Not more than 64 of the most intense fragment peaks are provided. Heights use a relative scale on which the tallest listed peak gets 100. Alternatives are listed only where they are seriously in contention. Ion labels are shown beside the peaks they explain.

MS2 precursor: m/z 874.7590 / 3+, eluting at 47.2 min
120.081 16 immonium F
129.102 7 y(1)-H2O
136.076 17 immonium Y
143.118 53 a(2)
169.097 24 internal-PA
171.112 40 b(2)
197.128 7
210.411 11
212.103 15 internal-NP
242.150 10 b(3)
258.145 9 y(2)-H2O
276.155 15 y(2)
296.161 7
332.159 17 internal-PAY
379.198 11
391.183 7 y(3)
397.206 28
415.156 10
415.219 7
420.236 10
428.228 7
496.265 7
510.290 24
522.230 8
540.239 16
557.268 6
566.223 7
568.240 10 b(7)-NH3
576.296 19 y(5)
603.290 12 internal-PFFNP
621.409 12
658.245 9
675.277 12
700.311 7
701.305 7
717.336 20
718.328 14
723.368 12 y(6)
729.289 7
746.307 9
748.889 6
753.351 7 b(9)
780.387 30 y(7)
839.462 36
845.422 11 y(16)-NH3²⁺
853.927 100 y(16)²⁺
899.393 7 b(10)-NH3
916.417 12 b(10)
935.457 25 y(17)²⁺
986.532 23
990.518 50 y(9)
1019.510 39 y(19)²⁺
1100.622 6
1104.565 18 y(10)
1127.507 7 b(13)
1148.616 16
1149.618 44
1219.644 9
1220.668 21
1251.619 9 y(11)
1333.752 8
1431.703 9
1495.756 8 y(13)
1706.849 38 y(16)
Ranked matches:
1. GLAGS[+27.9949]GNPAYPGGPFFNPLGFGKDEK (0.80)
Neutral mass: 2621.255 Da

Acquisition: The sample is from Arabidopsis thaliana. Experimental condition: strain: Col-0; genotype: wild type; material: thylakoid stroma lamellae fraction. Protease for the digest: trypsin. Run on Q Exactive, fragmented with HCD.